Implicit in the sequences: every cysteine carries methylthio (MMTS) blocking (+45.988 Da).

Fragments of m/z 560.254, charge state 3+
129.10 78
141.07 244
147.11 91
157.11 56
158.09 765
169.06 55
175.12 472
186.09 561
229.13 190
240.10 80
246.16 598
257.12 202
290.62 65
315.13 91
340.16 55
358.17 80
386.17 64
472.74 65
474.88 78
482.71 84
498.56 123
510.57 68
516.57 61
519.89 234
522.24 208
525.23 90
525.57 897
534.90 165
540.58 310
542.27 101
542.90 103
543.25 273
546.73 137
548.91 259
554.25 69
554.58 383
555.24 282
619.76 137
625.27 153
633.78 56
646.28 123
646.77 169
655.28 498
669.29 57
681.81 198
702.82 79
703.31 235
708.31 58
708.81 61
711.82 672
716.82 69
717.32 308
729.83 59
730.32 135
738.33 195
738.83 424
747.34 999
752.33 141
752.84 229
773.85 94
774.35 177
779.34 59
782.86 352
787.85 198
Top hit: unidentified
Measured neutral mass: 1677.740 Da

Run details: Species of origin: Marchantia polymorpha. Proteolysis: trypsin. Fragmentation: HCD; instrument: Orbitrap Exploris 480.